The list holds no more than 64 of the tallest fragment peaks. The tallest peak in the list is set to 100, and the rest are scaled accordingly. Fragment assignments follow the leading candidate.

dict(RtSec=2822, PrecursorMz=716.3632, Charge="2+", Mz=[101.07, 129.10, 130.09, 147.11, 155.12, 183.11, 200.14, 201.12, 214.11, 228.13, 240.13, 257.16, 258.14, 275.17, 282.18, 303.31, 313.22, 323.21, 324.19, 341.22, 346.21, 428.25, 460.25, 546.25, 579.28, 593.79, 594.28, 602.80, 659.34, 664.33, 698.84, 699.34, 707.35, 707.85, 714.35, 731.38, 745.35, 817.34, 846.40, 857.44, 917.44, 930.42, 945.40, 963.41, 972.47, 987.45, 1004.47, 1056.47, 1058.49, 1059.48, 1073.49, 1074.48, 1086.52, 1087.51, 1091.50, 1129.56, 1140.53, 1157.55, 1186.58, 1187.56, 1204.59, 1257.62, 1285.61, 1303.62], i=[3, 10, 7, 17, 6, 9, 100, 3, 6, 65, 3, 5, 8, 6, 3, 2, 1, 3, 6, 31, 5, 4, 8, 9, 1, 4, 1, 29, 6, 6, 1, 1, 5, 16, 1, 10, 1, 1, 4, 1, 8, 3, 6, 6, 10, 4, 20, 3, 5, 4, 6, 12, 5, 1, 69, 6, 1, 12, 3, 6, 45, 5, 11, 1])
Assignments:
mz,ion
147.11,y1 +K
275.17,y2 +Q
346.21,y3 +A
460.25,y4 +N
731.38,y6 +RD
846.40,y7 +N[Deamidated]
917.44,y8 +A
1004.47,y9 +S
1091.50,y10 +S
546.25,y10++
1204.59,y11 +L
602.80,y11++
659.34,y12++ +L
228.13,b2 +NL
341.22,b3 +L
428.25,b4 +S
857.44,b8
972.47,b9 +D
1086.52,b10 +N
1157.55,b11 +A
579.28,b11++
1285.61,b12 +Q
129.10,y1-H2O
130.09,y1-NH3
257.16,y2-H2O
258.14,y2-NH3
714.35,y6-NH3
987.45,y9-NH3
1073.49,y10-H2O
1074.48,y10-NH3
1186.58,y11-H2O
1187.56,y11-NH3
593.79,y11-H2O++
594.28,y11-NH3++
323.21,b3-H2O
324.19,b3-NH3
1140.53,b11-NH3
200.14,a2
313.22,a3
1129.56,a11
1257.62,a12
707.35,prec-H2O++
707.85,prec-NH3++
183.11,int LS-H2O
201.12,int LS
101.07,imm(Q)
Suggested sequence: NLLSSAN[Deamidated]RDNAQK
P(correct): 99%
Formula: C57H98N20O23
Theoretical neutral mass: 1430.7114 Da
Explained intensity: 91%
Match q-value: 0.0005
Protein match: Matrilin-3 (MATN3, A0A2B4SV97)
Observed mass: 1430.712 Da
Order not fixed by the main ion series: none

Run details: This sample is of Stylophora pistillata origin. Conditions of this sample: material: skeleton (cleaned skeletal powder); treatment: BS3 cross-linking; extract: EDTA-soluble skeletal organic matrix. The enzyme used for digestion was trypsin. Note that the instrument was Q Exactive HF.